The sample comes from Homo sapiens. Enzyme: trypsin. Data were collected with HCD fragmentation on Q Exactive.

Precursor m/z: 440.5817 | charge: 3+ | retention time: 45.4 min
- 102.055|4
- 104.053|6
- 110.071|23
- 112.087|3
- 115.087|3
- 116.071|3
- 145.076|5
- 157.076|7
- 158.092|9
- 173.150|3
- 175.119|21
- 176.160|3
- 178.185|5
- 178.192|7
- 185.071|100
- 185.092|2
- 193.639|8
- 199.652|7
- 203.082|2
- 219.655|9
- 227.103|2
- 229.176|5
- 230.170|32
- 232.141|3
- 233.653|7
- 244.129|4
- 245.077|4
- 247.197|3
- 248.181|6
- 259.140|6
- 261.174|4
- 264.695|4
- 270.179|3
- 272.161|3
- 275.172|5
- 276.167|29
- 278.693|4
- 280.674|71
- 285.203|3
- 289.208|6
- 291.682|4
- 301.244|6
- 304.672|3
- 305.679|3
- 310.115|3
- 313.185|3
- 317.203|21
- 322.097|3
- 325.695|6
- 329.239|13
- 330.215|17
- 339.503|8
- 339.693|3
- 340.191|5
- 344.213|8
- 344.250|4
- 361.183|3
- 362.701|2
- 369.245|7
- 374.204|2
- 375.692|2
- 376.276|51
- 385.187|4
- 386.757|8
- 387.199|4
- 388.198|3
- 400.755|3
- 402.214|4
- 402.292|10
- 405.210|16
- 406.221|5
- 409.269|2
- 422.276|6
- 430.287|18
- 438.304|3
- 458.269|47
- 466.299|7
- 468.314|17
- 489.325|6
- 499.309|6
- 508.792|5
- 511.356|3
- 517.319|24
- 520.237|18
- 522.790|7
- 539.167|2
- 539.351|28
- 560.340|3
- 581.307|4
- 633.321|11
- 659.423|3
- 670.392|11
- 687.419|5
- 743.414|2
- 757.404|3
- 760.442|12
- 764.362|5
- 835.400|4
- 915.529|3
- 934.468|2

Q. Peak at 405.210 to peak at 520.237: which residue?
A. Difference 115.027, in line with aspartate (D) (residue mass 115.027).

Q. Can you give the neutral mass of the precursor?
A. Evaluating 3 × (m/z − 1.00728) gives 1318.723 Da.

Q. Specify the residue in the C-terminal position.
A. Arginine, R.

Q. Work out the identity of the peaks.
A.
- y1, 175.119
- y2, 276.167
- y3, 405.210
- y4, 520.237
- y5, 633.321
- y6, 764.362
- y7, 835.400
- y8, 934.468
- b1^2+, 193.639
- b3^2+, 278.693
- b4, 687.419
- b4^2+, 344.213
- b5^2+, 400.755
- b6, 915.529
- b6^2+, 458.269
- b7^2+, 522.790
- y1-NH3, 158.092
- y2-NH3, 259.140
- y3-H2O, 387.199
- b2-NH3, 468.314
- b3-NH3, 539.351
- b3-NH3^2+, 270.179
- b4-NH3, 670.392
- a4, 659.423
- immonium E, 102.055
- immonium M, 104.053
- immonium R-NH3, 112.087
- tag ion, 230.170

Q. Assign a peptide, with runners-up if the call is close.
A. [TMT6plex]-RVAMIDETR
P(correct): 0.99
Could also be: n/a

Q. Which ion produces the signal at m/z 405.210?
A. That peak, m/z 405.210, is y3: the last 3 residues (ETR), charge 1+.